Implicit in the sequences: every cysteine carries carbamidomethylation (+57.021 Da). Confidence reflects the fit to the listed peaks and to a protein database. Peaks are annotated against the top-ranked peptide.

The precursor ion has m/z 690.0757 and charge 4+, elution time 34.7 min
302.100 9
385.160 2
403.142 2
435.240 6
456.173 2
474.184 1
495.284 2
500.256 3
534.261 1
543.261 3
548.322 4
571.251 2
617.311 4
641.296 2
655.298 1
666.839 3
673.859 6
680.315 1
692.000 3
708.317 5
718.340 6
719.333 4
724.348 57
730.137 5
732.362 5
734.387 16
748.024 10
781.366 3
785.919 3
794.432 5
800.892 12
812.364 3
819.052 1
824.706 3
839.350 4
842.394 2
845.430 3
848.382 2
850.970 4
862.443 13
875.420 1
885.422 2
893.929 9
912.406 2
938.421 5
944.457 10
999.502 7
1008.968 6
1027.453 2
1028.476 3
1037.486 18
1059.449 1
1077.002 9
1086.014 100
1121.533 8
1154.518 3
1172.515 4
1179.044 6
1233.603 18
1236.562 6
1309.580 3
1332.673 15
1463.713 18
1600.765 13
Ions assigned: 435.240 (y_3 +PYR), 548.322 (y_4 +I), 734.387 (y_6 +GE), 862.443 (y_7 +Q), 999.502 (y_8 +H), 500.256 (y_8²⁺), 1233.603 (y_10 +FS), 617.311 (y_10²⁺), 1332.673 (y_11 +V), 666.839 (y_11²⁺), 1463.713 (y_12 +M), 732.362 (y_12²⁺), 1600.765 (y_13 +H), 800.892 (y_13²⁺), 534.261 (y_13³⁺), 893.929 (y_14²⁺ +W), 944.457 (y_15²⁺ +T), 1008.968 (y_16²⁺ +E), 1037.486 (y_17²⁺ +G), 692.000 (y_17³⁺), 1086.014 (y_18²⁺ +P), 724.348 (y_18³⁺), 1121.533 (y_19²⁺ +A), 748.024 (y_19³⁺), 1179.044 (y_20²⁺ +D), 1236.562 (y_21²⁺ +D), 824.706 (y_21³⁺), 848.382 (y_22³⁺ +A), 845.430 (y_7-NH3), 885.422 (y_14-NH3²⁺), 1028.476 (y_17-H2O²⁺), 1077.002 (y_18-H2O²⁺), 302.100 (int. ADD), 571.251 (int. PGETW), 708.317 (int. PGETWH)
Best candidate: ITADDAPGETWHMVFSHQGEIPYR [high]
Precursor mass error: +3.0 ppm; Matched intensity: 83%; Cleavages seen: 18 of 23; Precursor neutral mass: 2756.274 Da

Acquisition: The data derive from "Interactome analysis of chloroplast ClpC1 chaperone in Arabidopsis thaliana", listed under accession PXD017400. Organism: Arabidopsis thaliana. Sample details: material: rosette leaf, StrepTactin affinity eluate. Peptides were produced with trypsin as the protease. Acquisition was done on Q Exactive.